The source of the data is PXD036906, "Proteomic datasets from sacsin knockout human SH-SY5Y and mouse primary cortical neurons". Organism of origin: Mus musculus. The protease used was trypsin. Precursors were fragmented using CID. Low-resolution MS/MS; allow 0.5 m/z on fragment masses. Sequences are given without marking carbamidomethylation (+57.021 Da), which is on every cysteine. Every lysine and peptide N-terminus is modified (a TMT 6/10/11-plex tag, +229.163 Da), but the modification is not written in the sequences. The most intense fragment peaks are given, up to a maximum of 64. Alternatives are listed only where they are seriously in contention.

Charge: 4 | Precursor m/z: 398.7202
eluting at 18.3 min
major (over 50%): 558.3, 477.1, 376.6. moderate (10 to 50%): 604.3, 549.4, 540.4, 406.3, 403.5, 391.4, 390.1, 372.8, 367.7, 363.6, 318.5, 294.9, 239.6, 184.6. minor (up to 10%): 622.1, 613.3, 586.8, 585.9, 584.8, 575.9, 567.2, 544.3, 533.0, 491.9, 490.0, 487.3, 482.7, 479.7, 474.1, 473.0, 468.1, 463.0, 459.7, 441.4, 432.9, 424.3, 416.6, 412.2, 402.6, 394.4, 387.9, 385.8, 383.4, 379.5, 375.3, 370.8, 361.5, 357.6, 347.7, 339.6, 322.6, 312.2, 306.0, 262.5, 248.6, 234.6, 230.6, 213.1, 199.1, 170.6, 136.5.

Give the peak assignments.
y1 +K (376.6), b6^2 (441.4), b6^3 (294.9), b7^2 +A (477.1), b8^2 +Y (558.3), y2-H2O (459.7), y2^2 or b3-H2O^2 (239.6)

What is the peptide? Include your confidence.
HGADRDAYTK
Confidence: 0.99

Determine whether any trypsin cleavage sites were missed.
No cut occurred after R5, so the count is 1.

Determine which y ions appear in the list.
y1.

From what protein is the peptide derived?
Ankyrin-2 (Ank2, Q8C8R3), residues 717 to 726.